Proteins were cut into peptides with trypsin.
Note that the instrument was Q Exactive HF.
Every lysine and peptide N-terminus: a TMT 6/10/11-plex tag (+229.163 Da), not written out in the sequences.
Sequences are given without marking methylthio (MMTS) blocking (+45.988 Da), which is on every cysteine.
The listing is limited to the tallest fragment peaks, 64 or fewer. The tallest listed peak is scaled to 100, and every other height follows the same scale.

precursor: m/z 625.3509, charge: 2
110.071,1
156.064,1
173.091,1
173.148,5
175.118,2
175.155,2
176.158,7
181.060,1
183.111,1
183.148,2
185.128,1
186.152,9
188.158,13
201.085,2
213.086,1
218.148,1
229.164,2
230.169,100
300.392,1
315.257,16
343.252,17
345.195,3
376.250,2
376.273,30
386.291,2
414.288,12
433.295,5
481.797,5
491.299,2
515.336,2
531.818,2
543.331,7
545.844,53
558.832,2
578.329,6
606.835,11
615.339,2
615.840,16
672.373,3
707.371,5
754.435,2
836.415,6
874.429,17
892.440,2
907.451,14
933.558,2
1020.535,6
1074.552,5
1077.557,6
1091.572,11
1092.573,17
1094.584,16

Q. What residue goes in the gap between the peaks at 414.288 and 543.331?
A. Observed difference: 129.043. Matching residue: glutamate (E). Residue mass: 129.043.

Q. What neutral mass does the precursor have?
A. 1248.687 Da [(m/z − 1.00728) × 2].

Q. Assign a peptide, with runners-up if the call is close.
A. LAEESDK
Confidence: near certain, 99%

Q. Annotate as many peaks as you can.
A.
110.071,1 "unknown"
156.064,1 "unknown"
173.091,1 "unknown"
173.148,5 "unknown"
175.118,2 "unknown"
175.155,2 "unknown"
176.158,7 "unknown"
181.060,1 "unknown"
183.111,1 "unknown"
183.148,2 "unknown"
185.128,1 "unknown"
186.152,9 "unknown"
188.158,13 "unknown"
201.085,2 "unknown"
213.086,1 "unknown"
218.148,1 "unknown"
229.164,2 "unknown"
230.169,100 "cleaved tag"
300.392,1 "unknown"
315.257,16 "a1"
343.252,17 "b1"
345.195,3 "unknown"
376.250,2 "unknown"
376.273,30 "y1"
386.291,2 "a2"
414.288,12 "b2"
433.295,5 "unknown"
481.797,5 "unknown"
491.299,2 "y2"
515.336,2 "a3"
531.818,2 "unknown"
543.331,7 "b3"
545.844,53 "unknown"
558.832,2 "unknown"
578.329,6 "y3"
606.835,11 "unknown"
615.339,2 "unknown"
615.840,16 "unknown"
672.373,3 "b4"
707.371,5 "y4"
754.435,2 "unknown"
836.415,6 "y5"
874.429,17 "b6"
892.440,2 "unknown"
907.451,14 "y6"
933.558,2 "unknown"
1020.535,6 "unknown"
1074.552,5 "unknown"
1077.557,6 "unknown"
1091.572,11 "unknown"
1092.573,17 "unknown"
1094.584,16 "unknown"

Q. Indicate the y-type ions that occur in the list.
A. y1, y2, y3, y4, y5 and y6.

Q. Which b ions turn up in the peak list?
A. b1, b2, b3, b4 and b6.